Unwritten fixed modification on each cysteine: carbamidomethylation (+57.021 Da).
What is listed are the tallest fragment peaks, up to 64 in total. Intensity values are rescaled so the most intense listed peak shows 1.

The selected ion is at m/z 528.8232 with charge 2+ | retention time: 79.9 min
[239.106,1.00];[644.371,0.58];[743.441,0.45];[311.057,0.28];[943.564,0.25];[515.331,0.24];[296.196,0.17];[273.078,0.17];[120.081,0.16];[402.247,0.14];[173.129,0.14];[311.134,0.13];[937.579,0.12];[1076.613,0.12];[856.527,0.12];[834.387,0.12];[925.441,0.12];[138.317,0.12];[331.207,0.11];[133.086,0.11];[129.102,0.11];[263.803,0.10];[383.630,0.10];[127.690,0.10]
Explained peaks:
- y3, 331.21
- y4, 402.25
- y5, 515.33
- y6, 644.37
- y7, 743.44
- y8, 856.53
- y9, 943.56
- b3-H2O, 296.20
- a2, 173.13
Hits:
1) LSLVELAVGR, secure
Backbone bonds with an ion: 7 of 9
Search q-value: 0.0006
Residues the ladder does not order: V8-R10

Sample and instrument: Material from Homo sapiens was analysed. The sample: strain: SMS-CTR; material: rhabdomyosarcoma cell line; genotype: HRAS Q61K mutant; extract: multiplexed kinase inhibitor bead enrichment. Digest: trypsin. Precursors were fragmented using HCD; instrument: Q Exactive HF.